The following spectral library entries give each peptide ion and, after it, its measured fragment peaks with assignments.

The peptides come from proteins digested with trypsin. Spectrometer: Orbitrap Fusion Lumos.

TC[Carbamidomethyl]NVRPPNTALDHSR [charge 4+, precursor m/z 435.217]
101.070: 0.05
104.051: 0.04
106.594: 0.04
110.071: 0.26 [imm. H]
119.081: 0.51
129.102: 0.17
130.087: 0.05
130.756: 0.04
133.043: 0.07 [imm. C(cam)]
136.075: 0.06
145.097: 0.13
147.112: 0.09
153.066: 0.05
157.108: 0.05 [y1-18]
168.186: 0.05
172.266: 0.05
175.119: 0.23 [y1]
186.123: 0.15
200.109: 0.13 [y3^2+]
203.101: 0.09
215.714: 0.05
226.118: 0.06
230.061: 0.10
257.622: 0.12 [y4^2+]
262.086: 0.12 [b2]
262.151: 0.23 [y2]
269.104: 0.11
270.192: 0.06
275.080: 0.08 [int(C[Carbamidomethyl]N)]
346.153: 0.06
349.685: 0.06 [y6^2+]
350.181: 0.08
369.716: 0.11
370.218: 0.13 [int(NVR)]
385.442: 0.06
399.208: 0.89 [y3]
422.220: 0.08
440.924: 0.06
470.222: 0.07 [b8^2+]
496.288: 0.15
497.210: 0.06 [y4-17]
506.254: 0.07
514.237: 0.67 [y4]
554.276: 0.10 [y10^2+]
601.369: 0.24
602.360: 0.12
609.382: 0.08
619.334: 0.07
627.318: 1.00 [y5]
632.321: 0.12 [y11^2+]
639.380: 0.11
670.319: 0.09 [b12^2+]
678.369: 0.19
681.864: 0.14 [y12^2+]
698.357: 0.28 [y6]
723.414: 0.09
724.396: 0.11
736.422: 0.06
757.349: 0.15
799.404: 0.25 [y7]
833.419: 0.07
855.194: 0.07
1523.101: 0.06
ID confidence: very high

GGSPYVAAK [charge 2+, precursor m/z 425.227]
101.107: 0.02 [imm. K]
102.055: 0.02
110.071: 0.05
113.082: 0.02
115.050: 0.04 [b2]
120.080: 0.07
129.066: 0.04
129.102: 0.36 [y1-18]
130.086: 0.14 [y1-17]
136.075: 0.07 [imm. Y]
139.086: 0.10
141.102: 0.03
145.061: 0.04 [int(GS)]
147.113: 0.28 [y1]
150.678: 0.02
155.081: 0.03
156.077: 0.08
157.061: 0.06
157.097: 0.07 [int(SP-28)]
163.883: 0.03
170.060: 0.03
174.087: 0.06 [a3]
175.119: 0.05
178.204: 0.12
185.092: 0.06 [int(SP)]
195.088: 0.06
199.181: 0.09
200.140: 0.03 [y2-18]
202.082: 0.09 [b3]
218.149: 0.16 [y2]
233.128: 0.20 [int(PY-28)]
235.145: 0.03
239.114: 0.04
240.133: 0.03
261.122: 0.24 [int(PY)]
282.828: 0.03
289.186: 0.32 [y3]
308.169: 0.04
330.144: 0.15
334.176: 0.06 [int(YVA)]
359.198: 0.11 [y7-18^2+]
360.190: 0.14 [int(PYV)]
369.226: 0.10
387.710: 0.07 [y8-18^2+]
388.255: 0.31 [y4]
405.213: 0.05 [int(YVAA)]
429.217: 0.03
431.226: 0.12 [int(PYVA)]
433.220: 0.08
474.271: 0.04
488.779: 0.05
489.284: 0.05
497.319: 0.05
502.266: 0.08 [int(PYVAA)]
551.319: 0.44 [y5]
571.286: 0.05
601.344: 0.03
622.355: 0.05
626.357: 0.04
646.356: 0.12
646.361: 0.08
648.370: 1.00 [y6]
ID confidence: very high

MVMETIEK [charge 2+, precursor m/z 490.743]
104.053: 0.26 [imm. M]
129.102: 0.05 [y1-18]
130.086: 0.02 [y1-17]
147.113: 0.05 [y1]
155.118: 0.02
158.100: 0.32
187.144: 0.03 [int(TI-28)]
203.121: 1.00 [a2]
213.087: 0.01
215.139: 0.03 [int(TI)]
231.116: 0.19 [b2]
233.095: 0.02 [int(ME-28)]
240.134: 0.03
243.135: 0.02 [int(IE)]
258.144: 0.10 [y2-18]
261.090: 0.07 [int(ME)]
276.155: 0.14 [y2]
326.171: 0.03 [int(ETI-18)]
344.128: 0.10 [int(MET-18)]
344.181: 0.04 [int(ETI)]
360.158: 0.02 [int(VME)]
362.137: 0.18 [int(MET)]
389.239: 0.08 [y3]
429.216: 0.02
443.194: 0.03
447.225: 0.03
457.211: 0.07
461.204: 0.03 [int(VMET)]
473.230: 0.01
475.222: 0.03 [int(METI)]
556.281: 0.02
586.252: 0.02
601.319: 0.04 [y5-18]
604.263: 0.03
619.328: 0.16 [y5]
714.343: 0.01
732.358: 0.04 [y6-18]
750.369: 0.79 [y6]
831.425: 0.01 [y7-18]
849.437: 0.25 [y7]
859.425: 0.03
ID confidence: very high

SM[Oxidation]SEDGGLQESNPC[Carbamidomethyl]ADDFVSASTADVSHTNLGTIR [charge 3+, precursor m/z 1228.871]
118.205: 0.06
120.080: 0.08 [imm. F]
120.460: 0.06
136.039: 0.10
166.208: 0.09
171.240: 0.11
175.119: 0.22 [y1]
178.188: 0.13
235.075: 0.29 [b2]
322.108: 0.15 [b3]
329.127: 0.12 [int(PC[Carbamidomethyl]A)]
444.153: 0.31 [int(PC[Carbamidomethyl]AD)]
446.273: 0.20 [y4]
456.262: 0.17 [y8^2+]
518.181: 0.10
541.162: 0.10
559.179: 0.40 [int(PC[Carbamidomethyl]ADD)]
559.356: 0.13 [y5]
673.399: 0.20 [y6]
693.290: 0.09
706.106: 0.10
706.260: 0.18
711.297: 0.11
736.376: 0.12 [y14^2+]
765.314: 0.11
774.445: 0.25 [y7]
815.422: 0.20 [y16^2+]
911.511: 0.32 [y8]
998.537: 0.78 [y9]
1097.599: 0.59 [y10]
1165.624: 0.13
1200.095: 0.13
1208.577: 0.13 [y23-18^2+]
1212.633: 0.51 [y11]
1266.680: 0.11
1283.661: 0.42 [y12]
1384.717: 0.12 [y13]
1471.741: 0.50 [y14]
1542.789: 0.15 [y15]
1629.825: 0.49 [y16]
2434.135: 1.00 [y23]
ID confidence: very high

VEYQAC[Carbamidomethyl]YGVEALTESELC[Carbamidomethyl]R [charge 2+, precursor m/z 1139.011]
101.071: 0.07 [imm. Q]
136.075: 0.30 [imm. Y]
172.108: 0.03 [int(QA-28)]
175.119: 0.14 [y1]
178.212: 0.05
181.097: 0.16
200.102: 0.03 [int(QA)]
201.122: 0.16 [a2]
226.863: 0.03
229.118: 0.38 [b2]
232.075: 0.06 [int(AC[Carbamidomethyl])]
247.107: 0.05
265.117: 0.03
275.102: 0.15
275.684: 0.03
292.128: 0.47 [int(YQ)]
296.105: 0.04 [int(C[Carbamidomethyl]Y-28)]
304.128: 0.05
324.102: 0.03 [int(C[Carbamidomethyl]Y)]
335.149: 0.11 [y2]
343.108: 0.08
360.133: 0.04 [int(QAC[Carbamidomethyl])]
363.166: 0.11 [int(YQA)]
380.197: 0.03
381.126: 0.04
392.181: 0.11 [b3]
395.138: 0.04 [int(AC[Carbamidomethyl]Y)]
403.161: 0.17 [int(ELC[Carbamidomethyl])]
409.206: 0.11
421.173: 0.10 [int(EYQ)]
431.207: 0.05 [y3-17]
448.235: 0.14 [y3]
452.163: 0.03
461.202: 0.03
472.182: 0.03
474.202: 0.06
492.211: 0.07 [int(EYQA)]
506.168: 0.03
520.238: 0.06 [b4]
563.187: 0.04
577.276: 0.06 [y4]
591.277: 0.08 [b5]
609.242: 0.03
664.309: 0.32 [y5]
793.347: 0.20 [y6]
811.375: 0.03
877.398: 0.03
894.394: 0.52 [y7]
1007.475: 0.32 [y8]
1078.515: 0.63 [y9]
1121.636: 0.07
1189.555: 0.06 [y10-18]
1190.586: 0.03
1207.560: 0.77 [y10]
1306.629: 0.25 [y11]
1337.648: 0.03
1363.648: 1.00 [y12]
1526.715: 0.49 [y13]
1528.696: 0.05
1686.727: 0.18 [y14]
1687.750: 0.21
1688.733: 0.05
1757.779: 0.11 [y15]
1758.763: 0.15
ID confidence: very high

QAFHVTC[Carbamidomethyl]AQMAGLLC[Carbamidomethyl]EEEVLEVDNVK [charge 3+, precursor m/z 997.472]
101.071: 0.06 [a1]
104.053: 0.10 [imm. M]
133.043: 0.10 [imm. C(cam)]
143.118: 0.06
147.112: 0.08 [y1]
200.101: 0.06 [b2]
230.076: 0.08 [int(DN)]
241.082: 0.08
246.180: 0.07 [y2]
260.106: 0.13 [int(QM)]
262.085: 0.07 [int(TC[Carbamidomethyl])]
274.123: 0.07 [int(LC[Carbamidomethyl])]
290.079: 0.16 [int(C[Carbamidomethyl]E)]
329.146: 0.08 [int(VDN)]
343.196: 0.05 [y3-17]
358.160: 0.06 [int(EEV)]
360.223: 0.16 [y3]
388.135: 0.05 [int(EEE)]
403.166: 0.06 [int(LC[Carbamidomethyl]E)]
419.124: 0.18 [int(C[Carbamidomethyl]EE)]
441.196: 0.05
457.719: 0.05
466.723: 0.18
467.215: 0.14
475.251: 0.31 [y4]
484.228: 0.06 [b4]
548.166: 0.17 [int(C[Carbamidomethyl]EEE)]
566.276: 0.08 [b5-17]
574.317: 0.29 [y5]
579.251: 0.09 [b10-17^2+]
583.297: 0.14 [b5]
623.279: 0.08 [b11^2+]
642.315: 0.05
642.781: 0.12 [b12-18^2+]
643.271: 0.06 [b12-17^2+]
647.234: 0.08
649.315: 0.05
651.792: 0.14 [b12^2+]
684.349: 0.14 [b6]
703.362: 0.34 [y6]
816.450: 0.45 [y7]
827.359: 0.14 [b7-17]
844.371: 0.17 [b7]
898.398: 0.14 [b8-17]
915.421: 0.37 [b8]
916.396: 0.06
1015.479: 0.09 [a9]
1025.456: 0.34 [b9-18]
1026.445: 0.16 [b9-17]
1043.472: 1.00 [b9]
1044.535: 0.19
1157.495: 0.09 [b10-17]
1173.599: 0.12 [y10]
1174.511: 0.19 [b10]
1174.540: 0.10
1245.541: 0.11 [b11]
1246.560: 0.06
1284.573: 0.05 [b12-18]
1285.562: 0.18 [b12-17]
1302.613: 0.20
1303.595: 0.19
1398.608: 0.06 [b13-17]
1415.650: 0.08 [b13]
1462.678: 0.31 [y12]
ID confidence: very high